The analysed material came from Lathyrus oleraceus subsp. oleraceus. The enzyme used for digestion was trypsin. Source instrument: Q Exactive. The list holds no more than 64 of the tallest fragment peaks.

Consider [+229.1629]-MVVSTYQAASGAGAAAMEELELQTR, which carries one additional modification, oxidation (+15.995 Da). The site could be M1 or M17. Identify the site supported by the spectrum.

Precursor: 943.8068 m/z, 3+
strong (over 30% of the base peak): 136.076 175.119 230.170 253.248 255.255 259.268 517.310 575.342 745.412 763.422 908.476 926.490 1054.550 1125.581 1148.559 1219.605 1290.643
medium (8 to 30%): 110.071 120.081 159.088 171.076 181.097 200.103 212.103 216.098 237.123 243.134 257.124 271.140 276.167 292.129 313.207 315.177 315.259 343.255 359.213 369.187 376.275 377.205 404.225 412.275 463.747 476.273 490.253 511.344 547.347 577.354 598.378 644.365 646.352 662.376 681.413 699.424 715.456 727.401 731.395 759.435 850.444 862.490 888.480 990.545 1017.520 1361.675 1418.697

Agreement with b3 at 575.342, b5 at 763.422 and b8 at 1125.581 is found for M1 but not for M17. [+229.1629]-M[+15.9949]VVSTYQAASGAGAAAMEELELQTR, modified at M1.

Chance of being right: 0.99
Peak assignments: 136.076: Y immonium; 575.342: b3; 1125.581: b8; 763.422: b5; 230.170: cleaved tag; 745.412: b5-H2O; 908.476: b6-H2O; 517.310: y4; 926.490: b6; 175.119: y1; 1148.559: y9; 1290.643: y11; 1219.605: y10; 1054.550: b7; 888.480: y7; 292.129: int. YQ; 1017.520: y8; 759.435: y6; 662.376: b4; 511.344: b3-CH4SO; 699.424: b5-CH4SO; 476.273: b2; 547.347: a3; 1418.697: y13; 276.167: y2; 377.205: b1; 598.378: b4-CH4SO; 862.490: b6-CH4SO; 646.352: y5; 404.225: y3; 990.545: b7-CH4SO; 200.103: int. QA; 1361.675: y12; 216.098: int. ASG; 271.140: int. QAA; 412.275: b2-CH4SO; 257.124: int. GAGA; 644.365: b4-H2O; 243.134: int. EL